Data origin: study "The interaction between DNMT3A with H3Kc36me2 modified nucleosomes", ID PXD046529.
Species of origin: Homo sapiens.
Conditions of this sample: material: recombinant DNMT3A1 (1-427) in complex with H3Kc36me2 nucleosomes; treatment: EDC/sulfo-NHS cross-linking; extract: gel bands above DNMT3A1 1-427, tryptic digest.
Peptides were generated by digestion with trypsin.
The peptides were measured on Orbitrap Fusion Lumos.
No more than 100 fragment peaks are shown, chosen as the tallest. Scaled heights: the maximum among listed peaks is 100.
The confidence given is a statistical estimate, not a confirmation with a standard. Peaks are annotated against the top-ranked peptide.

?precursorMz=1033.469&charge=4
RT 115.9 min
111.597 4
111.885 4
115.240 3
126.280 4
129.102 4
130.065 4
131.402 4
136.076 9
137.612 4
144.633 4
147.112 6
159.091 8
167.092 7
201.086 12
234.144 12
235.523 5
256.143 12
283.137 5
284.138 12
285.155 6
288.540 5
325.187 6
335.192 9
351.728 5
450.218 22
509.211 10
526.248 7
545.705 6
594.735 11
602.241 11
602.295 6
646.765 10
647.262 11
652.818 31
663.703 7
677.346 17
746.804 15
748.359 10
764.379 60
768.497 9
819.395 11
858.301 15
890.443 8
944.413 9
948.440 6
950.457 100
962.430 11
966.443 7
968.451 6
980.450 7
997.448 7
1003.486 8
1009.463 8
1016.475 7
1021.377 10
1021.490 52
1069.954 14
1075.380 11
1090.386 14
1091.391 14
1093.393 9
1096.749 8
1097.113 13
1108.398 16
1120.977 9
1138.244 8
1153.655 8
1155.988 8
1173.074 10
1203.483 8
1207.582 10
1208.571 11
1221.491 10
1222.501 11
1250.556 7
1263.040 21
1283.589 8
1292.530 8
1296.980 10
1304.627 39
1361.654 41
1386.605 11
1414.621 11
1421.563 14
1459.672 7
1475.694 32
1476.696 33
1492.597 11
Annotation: {"y1 +K": 147.112, "y2 +S": 234.144, "y3 +T": 335.192, "y4 +D": 450.218, "y6 +NI": 677.346, "y7 +S": 764.379, "y8 +W": 950.457, "y9 +A": 1021.490, "y10 +W": 1207.582, "y11 +P": 1304.627, "y11++": 652.818, "y12 +G": 1361.654, "y13 +N": 1475.694, "b7": 858.301, "b8 +Y": 1021.377, "b9 +S": 1108.398, "b10 +I": 1221.491, "b11 +A": 1292.530, "b11++": 646.765, "b12 +E": 1421.563, "b13 +A": 1492.597, "b13++": 746.804, "b19++": 1069.954, "b21++ +TA": 1155.988, "y1-H2O": 129.102, "y3-H2O++": 159.091, "y9-H2O": 1003.486, "b9-H2O": 1090.386, "b9-H2O++": 545.705, "b10-H2O": 1203.483, "b10-H2O++": 602.241, "b23-H2O++": 1263.040, "a1": 167.092, "int(AE)": 201.086, "int(PW-CO)": 256.143, "int(PW)": 284.138, "int(ING)": 285.155, "Imm-Y": 136.076, "b11++ 13C": 647.262, "b9-H2O 13C": 1091.391, "b10 13C": 1222.501, "y13 13C": 1476.696}
Putative peptide: H(+57.02)M(+15.99)NADTDYSIAEAAFNKGETAMTINGPWAWSNIDTSK, long shot; or HM(+15.99)NADTD(+57.02)YSIAEAAFNKGETAMTINGPWAWSNIDTSK, long shot; or HM(+15.99)NAD(+57.02)TDYSIAEAAFNKGETAMTINGPWAWSNIDTSK, long shot
The fragments leave the site open.